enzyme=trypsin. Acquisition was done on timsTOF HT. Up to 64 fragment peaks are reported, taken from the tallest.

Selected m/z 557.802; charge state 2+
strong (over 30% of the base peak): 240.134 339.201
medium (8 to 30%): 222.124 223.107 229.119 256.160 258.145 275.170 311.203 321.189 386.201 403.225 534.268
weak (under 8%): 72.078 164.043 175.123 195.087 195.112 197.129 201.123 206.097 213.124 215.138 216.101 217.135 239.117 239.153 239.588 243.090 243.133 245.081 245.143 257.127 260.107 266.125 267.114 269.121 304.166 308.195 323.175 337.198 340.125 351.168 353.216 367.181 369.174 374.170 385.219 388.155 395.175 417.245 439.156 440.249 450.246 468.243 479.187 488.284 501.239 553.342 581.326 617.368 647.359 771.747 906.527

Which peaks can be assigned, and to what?
y2 +QK = 275.170, y3 +Q = 403.225, y4 +M = 534.268, b2 +(-17.03)-QK = 240.134, b3 +V = 339.201, b4 +E = 468.243, b5 +L = 581.326, y2-NH3 = 258.145, y3-H2O = 385.219, y3-NH3 = 386.201, b2-H2O = 222.124, b2-NH3 = 223.107, b3-H2O = 321.189, a3 = 311.203, a4 = 440.249, internal VE-CO = 201.123, internal EL-CO = 215.138, internal VE = 229.119, internal EL = 243.133, internal MQ = 260.107, internal ELM = 374.170

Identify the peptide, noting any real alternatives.
1) (-17.03)-QKVELMQQK: 0.99

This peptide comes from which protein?
Apolipoprotein A-I (A0A8B9EF00, Anser cygnoides), residues 161 to 169 (other genes whose proteins hold it: 3).

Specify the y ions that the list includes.
y2, y3 and y4.

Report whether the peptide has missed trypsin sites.
Yes; the enzyme missed 1, after K2.